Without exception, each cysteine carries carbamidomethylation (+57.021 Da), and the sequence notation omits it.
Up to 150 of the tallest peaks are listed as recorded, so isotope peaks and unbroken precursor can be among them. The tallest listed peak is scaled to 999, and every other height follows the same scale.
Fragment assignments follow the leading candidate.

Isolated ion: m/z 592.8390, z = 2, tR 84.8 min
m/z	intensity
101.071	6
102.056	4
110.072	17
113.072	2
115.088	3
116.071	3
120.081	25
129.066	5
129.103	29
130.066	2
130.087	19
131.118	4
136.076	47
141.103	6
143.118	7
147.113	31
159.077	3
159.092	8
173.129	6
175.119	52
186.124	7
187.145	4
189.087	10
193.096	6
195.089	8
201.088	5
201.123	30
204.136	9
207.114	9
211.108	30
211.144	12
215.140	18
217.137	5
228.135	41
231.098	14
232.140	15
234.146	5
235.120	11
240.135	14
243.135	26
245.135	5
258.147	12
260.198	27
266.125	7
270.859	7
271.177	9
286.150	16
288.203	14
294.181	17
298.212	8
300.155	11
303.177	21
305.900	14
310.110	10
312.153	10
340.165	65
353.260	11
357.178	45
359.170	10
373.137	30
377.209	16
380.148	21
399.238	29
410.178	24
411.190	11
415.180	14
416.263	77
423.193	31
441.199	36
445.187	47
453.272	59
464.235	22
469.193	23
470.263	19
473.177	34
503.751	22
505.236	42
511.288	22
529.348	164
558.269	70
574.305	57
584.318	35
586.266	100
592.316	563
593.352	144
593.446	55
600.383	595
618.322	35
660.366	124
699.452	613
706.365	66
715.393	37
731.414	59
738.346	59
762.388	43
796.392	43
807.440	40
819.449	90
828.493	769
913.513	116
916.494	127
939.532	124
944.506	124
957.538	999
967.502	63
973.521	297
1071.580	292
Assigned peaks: 175.119 = y1; 303.177 = y2; 416.263 = y3; 529.348 = y4; 600.383 = y5; 699.452 = y6; 828.493 = y7; 957.538 = y8; 1071.580 = y9; 228.135 = b2; 357.178 = b3; 286.150 = y2-17; 399.238 = y3-17; 939.532 = y8-18; 470.263 = y8-18(2+); 211.108 = b2-17; 469.193 = b4-17; 584.318 = prec-17(2+); 298.212 = internal ALL; 300.155 = internal EVA; 373.137 = internal NEE; 101.071 = imm Q; 102.056 = imm E
Peptide call: LNEEVALLQR
Match confidence: 0.99
PTMs: none | Elemental formula: C51H89N15O17 | Calculated mass: 1183.6561 Da | Precursor mass error: +6.2 ppm | Explained intensity: 54% | Bond coverage: 9 of 9 | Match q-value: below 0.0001 | Residues the ladder does not order: none

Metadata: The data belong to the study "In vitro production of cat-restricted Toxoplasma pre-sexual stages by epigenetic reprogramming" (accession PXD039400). The study's record names Homo sapiens and Toxoplasma gondii RH. The sample: strain: RH AP2XII-1 mAID / AP2XI-2 mAID; material: infected human foreskin fibroblast cells; genotype: AP2XII-1 and AP2XI-2 conditional double knockdown (auxin-inducible degron); treatment: indole-3-acetic acid (AP2 depletion); time: 48 h; medium: DMEM with 10% fetal bovine serum. Proteolytic enzyme: trypsin. The instrument in this experiment was Q Exactive HF.